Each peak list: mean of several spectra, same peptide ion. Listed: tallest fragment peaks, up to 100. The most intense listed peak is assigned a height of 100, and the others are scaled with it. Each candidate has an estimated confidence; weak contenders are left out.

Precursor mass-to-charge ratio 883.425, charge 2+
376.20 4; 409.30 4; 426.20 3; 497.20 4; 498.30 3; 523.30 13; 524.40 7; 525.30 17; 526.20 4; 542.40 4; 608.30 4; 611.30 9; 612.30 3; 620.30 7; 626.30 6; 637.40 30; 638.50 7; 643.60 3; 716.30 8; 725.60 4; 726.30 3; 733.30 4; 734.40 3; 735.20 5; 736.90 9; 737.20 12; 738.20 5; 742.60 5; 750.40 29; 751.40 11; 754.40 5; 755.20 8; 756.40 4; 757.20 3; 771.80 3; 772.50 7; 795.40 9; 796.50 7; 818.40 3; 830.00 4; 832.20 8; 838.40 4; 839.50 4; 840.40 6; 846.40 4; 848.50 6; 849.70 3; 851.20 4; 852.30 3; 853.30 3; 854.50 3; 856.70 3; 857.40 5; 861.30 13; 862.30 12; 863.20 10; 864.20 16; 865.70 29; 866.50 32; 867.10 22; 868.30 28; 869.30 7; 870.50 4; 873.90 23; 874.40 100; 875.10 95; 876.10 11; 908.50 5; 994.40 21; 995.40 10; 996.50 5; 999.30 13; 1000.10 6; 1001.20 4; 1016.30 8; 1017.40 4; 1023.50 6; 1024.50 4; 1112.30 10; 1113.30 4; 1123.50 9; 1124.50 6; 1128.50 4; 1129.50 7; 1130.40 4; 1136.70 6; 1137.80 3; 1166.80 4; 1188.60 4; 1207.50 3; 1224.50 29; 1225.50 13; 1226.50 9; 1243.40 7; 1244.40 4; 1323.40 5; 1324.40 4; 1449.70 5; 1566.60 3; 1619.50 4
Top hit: QADQVTEIMLNNFDK (confidence 99%)
Mods: none; Molecular formula: C75H120N20O27S; Matched intensity: 41%; Protein match: Vesicle-associated membrane protein 5 (Vamp5, Q9Z2J5); Protein positions: 12-26; Species: Rattus norvegicus; Residues whose order the peaks leave open: Q1-V5, I8-M9, F13-K15
Assigned peaks:
409.30	y(3)
426.20	b(4)-17
523.30	y(4)
525.30	b(5)-17
526.20	b(5)-17 iso1
542.40	b(5)
620.30	y(5)-17
626.30	b(6)-17
637.40	y(5)
638.50	y(5) iso1
733.30	y(6)-17
750.40	y(6)
751.40	y(6) iso1
754.40	b(7)-18
755.20	b(7)-17
772.50	b(7)
868.30	b(8)-17
869.30	b(8)-17 iso1
874.40	precursor-18^2
994.40	y(8)
995.40	y(8) iso1
1123.50	y(9)
1124.50	y(9) iso1
1129.50	b(10)
1130.40	b(10) iso1
1207.50	y(10)-17
1224.50	y(10)
1225.50	y(10) iso1

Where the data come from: The sample material stems from Rattus norvegicus. The data were collected using CID fragmentation. The fragment scans are low resolution (about ±0.5 m/z).